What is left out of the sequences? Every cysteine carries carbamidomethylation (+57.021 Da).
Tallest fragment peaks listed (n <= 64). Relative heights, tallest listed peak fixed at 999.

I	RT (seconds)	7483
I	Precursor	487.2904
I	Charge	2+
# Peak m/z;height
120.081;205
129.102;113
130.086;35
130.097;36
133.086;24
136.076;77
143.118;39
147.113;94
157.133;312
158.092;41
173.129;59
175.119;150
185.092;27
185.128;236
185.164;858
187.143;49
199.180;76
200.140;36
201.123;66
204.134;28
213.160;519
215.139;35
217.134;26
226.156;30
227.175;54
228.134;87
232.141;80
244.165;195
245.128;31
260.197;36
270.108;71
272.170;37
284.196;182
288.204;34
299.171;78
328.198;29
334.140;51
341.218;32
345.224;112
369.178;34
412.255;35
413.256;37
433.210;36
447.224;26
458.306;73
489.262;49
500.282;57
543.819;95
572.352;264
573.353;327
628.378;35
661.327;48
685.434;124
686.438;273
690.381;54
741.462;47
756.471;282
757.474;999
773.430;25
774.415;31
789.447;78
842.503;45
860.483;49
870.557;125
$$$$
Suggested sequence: LAVDFALPK, 0.99
Calculated monoisotopic mass: 972.5644 Da | Bonds covered: 5 of 8 | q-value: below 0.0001 | Protein match: Mesoderm induction early response protein 2 (MIER2, Q8N344)
Fragment assignments: imm F at 120.081; y1-H2O at 129.102; y1-NH3 at 130.086; y1 at 147.113; a2 at 157.133; b2 at 185.128; y2-H2O at 226.156; y2 at 244.165; b3 at 284.196; y6 at 690.381; y7 at 789.447; y8 at 860.483

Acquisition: The origin of the sample is Homo sapiens. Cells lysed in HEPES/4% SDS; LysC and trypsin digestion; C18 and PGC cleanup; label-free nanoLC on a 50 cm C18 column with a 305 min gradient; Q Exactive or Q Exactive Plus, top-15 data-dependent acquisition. The sample: strain: SUM159; material: cancer cells; resistance: MZ1-resistant; extract: total proteome. The proteins underwent trypsin digestion. Fragmentation was carried out by HCD.